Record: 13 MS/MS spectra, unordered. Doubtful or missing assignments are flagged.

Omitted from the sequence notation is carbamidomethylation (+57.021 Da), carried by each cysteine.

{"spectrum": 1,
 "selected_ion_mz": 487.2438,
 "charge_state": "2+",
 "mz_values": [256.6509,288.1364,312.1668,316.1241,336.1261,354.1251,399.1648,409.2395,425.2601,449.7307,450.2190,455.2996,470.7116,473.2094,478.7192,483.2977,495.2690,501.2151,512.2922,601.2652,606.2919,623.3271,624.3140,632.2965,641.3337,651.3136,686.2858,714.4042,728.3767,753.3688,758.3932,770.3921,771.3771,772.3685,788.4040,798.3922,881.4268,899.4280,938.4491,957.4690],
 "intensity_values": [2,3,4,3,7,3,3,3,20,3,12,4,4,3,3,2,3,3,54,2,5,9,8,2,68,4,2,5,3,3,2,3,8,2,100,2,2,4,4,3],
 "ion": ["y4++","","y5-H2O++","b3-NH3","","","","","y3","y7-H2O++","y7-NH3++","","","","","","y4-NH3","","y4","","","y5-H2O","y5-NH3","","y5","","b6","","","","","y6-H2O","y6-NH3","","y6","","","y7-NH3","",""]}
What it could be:
1. GQFESHLR | probable, 95%
Calculated monoisotopic mass: 972.4777 Da
Mass error: -4.8 ppm
Intensity explained: 80%
Organism: Mus musculus
Precursor neutral mass: 972.473 Da

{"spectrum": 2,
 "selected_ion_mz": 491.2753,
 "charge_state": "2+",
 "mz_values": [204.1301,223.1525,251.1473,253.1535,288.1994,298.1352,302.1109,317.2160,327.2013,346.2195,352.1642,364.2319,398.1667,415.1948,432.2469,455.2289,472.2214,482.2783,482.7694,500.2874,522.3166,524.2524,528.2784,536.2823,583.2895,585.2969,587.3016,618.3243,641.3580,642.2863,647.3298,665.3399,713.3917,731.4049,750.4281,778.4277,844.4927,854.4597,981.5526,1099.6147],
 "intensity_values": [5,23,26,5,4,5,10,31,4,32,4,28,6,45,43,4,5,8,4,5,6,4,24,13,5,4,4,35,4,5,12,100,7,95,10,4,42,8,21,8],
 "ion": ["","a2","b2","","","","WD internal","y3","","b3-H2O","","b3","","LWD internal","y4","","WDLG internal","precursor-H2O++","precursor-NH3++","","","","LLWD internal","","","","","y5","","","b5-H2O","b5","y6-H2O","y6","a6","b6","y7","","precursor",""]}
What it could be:
1. HLLWDLGK | probable, 95%
Calculated monoisotopic mass: 980.5444 Da
Mass error: -8.5 ppm
Intensity explained: 85%
Organism: Mus musculus
Precursor neutral mass: 980.536 Da

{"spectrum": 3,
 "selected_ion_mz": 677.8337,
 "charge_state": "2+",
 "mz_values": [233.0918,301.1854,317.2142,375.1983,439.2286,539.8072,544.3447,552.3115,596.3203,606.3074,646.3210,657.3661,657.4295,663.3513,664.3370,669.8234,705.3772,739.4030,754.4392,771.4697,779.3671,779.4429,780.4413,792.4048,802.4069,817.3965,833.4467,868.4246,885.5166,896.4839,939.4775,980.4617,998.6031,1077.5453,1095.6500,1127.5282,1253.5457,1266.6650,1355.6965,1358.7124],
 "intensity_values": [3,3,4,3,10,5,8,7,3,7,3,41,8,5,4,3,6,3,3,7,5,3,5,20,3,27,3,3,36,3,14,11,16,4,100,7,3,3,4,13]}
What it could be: no peptide assigned
Precursor neutral mass: 1353.653 Da

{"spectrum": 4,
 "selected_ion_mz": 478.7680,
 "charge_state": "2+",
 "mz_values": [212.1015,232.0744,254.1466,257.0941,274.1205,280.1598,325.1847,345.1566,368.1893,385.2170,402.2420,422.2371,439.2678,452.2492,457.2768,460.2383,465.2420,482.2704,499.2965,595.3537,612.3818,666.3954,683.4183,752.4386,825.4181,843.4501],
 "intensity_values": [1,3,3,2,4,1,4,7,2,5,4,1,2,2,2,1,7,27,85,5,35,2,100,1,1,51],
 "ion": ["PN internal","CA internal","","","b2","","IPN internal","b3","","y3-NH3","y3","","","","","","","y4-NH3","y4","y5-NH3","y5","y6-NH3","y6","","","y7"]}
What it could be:
1. LCAIPNLR | probable, 95%
Calculated monoisotopic mass: 955.5273 Da
Mass error: -6.1 ppm
Intensity explained: 93%
Organism: Mus musculus
Precursor neutral mass: 955.521 Da

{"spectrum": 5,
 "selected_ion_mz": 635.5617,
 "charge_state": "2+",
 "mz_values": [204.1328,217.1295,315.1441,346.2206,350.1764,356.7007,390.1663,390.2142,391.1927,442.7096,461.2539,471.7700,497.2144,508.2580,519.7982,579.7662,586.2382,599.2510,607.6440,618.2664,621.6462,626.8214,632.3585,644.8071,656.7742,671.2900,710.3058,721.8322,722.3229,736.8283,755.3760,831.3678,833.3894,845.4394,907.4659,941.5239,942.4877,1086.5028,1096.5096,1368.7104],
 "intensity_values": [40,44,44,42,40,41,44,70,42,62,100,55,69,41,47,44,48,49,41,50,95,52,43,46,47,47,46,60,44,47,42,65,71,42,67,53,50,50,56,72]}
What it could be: no confident match
Precursor neutral mass: 1269.109 Da

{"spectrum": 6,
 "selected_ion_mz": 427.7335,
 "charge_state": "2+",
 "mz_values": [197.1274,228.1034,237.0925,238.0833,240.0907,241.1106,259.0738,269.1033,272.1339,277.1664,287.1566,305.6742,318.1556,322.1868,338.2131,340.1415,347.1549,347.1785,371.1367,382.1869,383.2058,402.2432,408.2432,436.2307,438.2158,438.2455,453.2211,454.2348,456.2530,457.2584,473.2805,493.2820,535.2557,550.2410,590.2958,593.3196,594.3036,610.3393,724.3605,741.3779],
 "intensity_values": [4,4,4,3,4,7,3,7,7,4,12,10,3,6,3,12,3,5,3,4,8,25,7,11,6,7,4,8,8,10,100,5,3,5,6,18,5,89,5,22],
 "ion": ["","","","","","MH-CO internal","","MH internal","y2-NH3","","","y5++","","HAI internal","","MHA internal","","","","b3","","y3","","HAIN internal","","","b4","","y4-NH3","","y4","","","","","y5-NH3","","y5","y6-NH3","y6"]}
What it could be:
1. IMHAINR | likely, 75%
Precursor neutral mass: 853.452 Da

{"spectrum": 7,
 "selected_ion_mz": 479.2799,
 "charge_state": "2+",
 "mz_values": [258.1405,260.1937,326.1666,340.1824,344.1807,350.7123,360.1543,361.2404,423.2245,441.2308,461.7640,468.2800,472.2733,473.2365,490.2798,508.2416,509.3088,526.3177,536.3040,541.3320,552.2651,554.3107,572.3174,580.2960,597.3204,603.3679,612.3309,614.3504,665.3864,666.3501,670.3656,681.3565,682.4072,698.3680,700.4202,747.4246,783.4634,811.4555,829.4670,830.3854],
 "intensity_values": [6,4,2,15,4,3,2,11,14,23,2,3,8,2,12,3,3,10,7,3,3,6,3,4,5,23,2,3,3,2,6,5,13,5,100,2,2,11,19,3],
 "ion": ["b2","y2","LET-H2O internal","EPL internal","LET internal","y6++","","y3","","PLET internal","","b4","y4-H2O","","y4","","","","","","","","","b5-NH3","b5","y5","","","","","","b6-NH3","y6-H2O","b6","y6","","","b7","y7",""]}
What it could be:
1. KEPLETLK | confident, 98%
Calculated monoisotopic mass: 956.5542 Da
Mass error: -9.4 ppm
Intensity explained: 77%
Precursor neutral mass: 956.545 Da

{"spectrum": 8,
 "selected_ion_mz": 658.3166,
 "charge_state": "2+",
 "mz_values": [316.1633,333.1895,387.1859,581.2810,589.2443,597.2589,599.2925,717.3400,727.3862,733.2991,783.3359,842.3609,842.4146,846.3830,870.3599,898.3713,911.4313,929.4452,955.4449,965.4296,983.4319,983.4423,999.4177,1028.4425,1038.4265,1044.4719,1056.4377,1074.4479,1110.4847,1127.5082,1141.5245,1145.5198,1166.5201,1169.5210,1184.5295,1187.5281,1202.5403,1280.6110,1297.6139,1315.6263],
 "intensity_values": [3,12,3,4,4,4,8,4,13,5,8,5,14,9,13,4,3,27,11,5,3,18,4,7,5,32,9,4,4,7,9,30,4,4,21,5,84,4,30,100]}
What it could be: unknown
Precursor neutral mass: 1314.619 Da

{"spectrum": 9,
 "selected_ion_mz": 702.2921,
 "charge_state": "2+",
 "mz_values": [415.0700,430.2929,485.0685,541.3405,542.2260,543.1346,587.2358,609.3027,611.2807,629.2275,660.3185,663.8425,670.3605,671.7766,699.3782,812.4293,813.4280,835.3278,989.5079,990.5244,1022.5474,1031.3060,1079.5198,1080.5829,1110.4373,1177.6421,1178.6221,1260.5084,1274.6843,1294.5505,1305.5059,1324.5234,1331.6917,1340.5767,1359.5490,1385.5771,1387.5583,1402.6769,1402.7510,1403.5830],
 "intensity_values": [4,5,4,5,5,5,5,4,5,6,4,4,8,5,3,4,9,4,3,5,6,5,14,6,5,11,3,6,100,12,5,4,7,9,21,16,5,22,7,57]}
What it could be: none found
Precursor neutral mass: 1402.570 Da

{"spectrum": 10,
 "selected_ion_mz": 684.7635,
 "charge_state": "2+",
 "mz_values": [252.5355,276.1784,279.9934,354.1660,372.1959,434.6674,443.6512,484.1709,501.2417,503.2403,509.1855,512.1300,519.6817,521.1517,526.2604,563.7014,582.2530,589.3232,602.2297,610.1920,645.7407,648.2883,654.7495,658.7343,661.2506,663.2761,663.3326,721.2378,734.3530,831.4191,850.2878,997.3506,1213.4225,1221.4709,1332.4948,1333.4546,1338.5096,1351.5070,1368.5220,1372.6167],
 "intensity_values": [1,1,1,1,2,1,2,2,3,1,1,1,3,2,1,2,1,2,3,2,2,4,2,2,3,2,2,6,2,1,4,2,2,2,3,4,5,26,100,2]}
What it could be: unassigned
Precursor neutral mass: 1367.512 Da

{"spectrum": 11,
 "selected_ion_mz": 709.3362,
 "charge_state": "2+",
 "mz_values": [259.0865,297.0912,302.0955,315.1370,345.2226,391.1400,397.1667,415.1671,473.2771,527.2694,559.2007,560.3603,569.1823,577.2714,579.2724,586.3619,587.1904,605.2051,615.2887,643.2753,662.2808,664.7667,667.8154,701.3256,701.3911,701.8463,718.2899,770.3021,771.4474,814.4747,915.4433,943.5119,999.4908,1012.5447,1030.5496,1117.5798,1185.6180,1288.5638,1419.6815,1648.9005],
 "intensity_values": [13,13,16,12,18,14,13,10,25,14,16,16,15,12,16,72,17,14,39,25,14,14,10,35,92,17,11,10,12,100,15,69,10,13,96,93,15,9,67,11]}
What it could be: unidentified
Precursor neutral mass: 1416.658 Da

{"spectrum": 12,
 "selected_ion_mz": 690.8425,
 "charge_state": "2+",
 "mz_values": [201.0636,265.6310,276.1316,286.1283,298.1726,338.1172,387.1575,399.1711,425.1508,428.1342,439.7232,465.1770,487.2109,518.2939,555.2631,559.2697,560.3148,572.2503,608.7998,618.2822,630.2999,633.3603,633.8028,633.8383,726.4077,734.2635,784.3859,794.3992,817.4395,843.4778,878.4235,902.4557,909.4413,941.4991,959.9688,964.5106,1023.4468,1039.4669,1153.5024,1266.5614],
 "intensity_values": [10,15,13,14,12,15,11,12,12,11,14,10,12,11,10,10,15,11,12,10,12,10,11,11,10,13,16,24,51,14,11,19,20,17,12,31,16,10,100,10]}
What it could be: no confident match
Precursor neutral mass: 1379.670 Da

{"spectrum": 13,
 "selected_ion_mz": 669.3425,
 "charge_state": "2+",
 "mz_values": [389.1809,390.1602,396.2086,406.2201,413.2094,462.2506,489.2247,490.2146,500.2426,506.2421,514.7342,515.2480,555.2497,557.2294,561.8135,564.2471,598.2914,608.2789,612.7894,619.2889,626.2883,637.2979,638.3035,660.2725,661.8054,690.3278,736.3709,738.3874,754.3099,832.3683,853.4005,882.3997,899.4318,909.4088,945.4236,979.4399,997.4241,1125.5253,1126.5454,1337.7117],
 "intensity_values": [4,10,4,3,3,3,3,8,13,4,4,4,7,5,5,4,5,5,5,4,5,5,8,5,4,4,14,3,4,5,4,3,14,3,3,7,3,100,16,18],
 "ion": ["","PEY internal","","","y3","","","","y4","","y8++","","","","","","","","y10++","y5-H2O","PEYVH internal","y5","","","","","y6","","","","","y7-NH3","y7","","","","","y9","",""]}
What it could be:
1. LVPEYVHSHEK | confident, 99%
Calculated monoisotopic mass: 1336.6776 Da
Mass error: -5.3 ppm
Intensity explained: 54%
Organism: Mus musculus
Precursor neutral mass: 1336.670 Da

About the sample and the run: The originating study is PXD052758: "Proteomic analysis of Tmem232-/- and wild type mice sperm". Sample from Mus musculus. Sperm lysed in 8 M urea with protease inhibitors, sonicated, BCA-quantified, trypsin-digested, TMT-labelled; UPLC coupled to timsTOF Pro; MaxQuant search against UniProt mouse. The sample was digested using trypsin. Tandem mass spectra were obtained on timsTOF Pro. Where isotope peaks gave a fragment's charge, it was converted to its singly charged m/z.